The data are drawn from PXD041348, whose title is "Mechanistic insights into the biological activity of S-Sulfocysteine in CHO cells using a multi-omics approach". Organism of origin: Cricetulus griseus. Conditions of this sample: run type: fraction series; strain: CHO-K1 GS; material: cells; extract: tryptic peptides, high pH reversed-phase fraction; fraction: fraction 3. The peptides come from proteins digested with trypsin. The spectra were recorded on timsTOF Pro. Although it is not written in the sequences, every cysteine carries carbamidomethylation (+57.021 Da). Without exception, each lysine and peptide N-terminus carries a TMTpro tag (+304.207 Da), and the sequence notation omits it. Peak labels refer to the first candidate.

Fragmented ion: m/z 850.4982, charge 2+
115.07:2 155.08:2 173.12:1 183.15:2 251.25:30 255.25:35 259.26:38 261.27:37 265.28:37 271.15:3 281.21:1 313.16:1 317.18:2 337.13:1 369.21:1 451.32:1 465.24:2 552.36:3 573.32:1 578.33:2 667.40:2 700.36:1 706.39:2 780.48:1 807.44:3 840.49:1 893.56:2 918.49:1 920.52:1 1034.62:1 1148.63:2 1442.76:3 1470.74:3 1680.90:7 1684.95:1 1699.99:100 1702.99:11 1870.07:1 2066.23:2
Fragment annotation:
  451.32 y1 +K
  552.36 y2 +T
  667.40 y3 +D
  780.48 y4 +L
  893.56 y5 +L
  465.24 b1 +C
  578.33 b2 +L
  706.39 b3 +Q
  807.44 b4 +T
  920.52 b5 +L
  1148.63 b7 +LD
  1699.99 precursor
Peptide candidates:
#1 CLQTLLDTK (prob. 0.90)
PTMs: only the fixed ones | Formula: C62[13C]14H132N14[15N]4O22S | Monoisotopic mass: 1698.9835 Da | Precursor neutral mass: 1698.982 Da | Order not fixed by the main ion series: none